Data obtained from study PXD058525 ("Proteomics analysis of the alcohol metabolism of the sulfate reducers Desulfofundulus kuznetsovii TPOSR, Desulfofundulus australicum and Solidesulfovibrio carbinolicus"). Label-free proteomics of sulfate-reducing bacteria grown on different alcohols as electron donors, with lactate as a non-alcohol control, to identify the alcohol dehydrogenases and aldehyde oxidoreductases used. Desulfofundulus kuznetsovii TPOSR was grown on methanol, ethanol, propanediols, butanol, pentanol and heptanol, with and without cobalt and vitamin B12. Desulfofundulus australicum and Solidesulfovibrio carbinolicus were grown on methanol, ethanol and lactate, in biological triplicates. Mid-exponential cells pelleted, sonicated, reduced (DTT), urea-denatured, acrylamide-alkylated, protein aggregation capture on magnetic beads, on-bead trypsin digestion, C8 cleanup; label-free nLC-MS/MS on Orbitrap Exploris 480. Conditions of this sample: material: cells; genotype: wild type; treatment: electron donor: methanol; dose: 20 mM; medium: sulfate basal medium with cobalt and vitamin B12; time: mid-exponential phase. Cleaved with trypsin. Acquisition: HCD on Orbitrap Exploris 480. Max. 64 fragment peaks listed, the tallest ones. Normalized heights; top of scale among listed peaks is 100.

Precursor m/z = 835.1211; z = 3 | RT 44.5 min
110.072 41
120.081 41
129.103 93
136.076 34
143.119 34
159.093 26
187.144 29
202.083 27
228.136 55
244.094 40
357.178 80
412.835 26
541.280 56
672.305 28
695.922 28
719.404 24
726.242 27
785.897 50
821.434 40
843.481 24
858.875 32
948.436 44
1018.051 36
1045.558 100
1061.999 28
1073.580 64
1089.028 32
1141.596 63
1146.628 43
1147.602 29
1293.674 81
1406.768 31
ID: INEIAENISLLFTPENTESLKK
Assignment confidence: 0.60
Could also be: other [0.40]
Fragment annotation: 1045.558 = y9+ | 1293.674 = y11+ | 1406.768 = y12+ | 228.136 = b2+ | 357.178 = b3+ | 129.103 = y1-H2O+ | 120.081 = imm(F)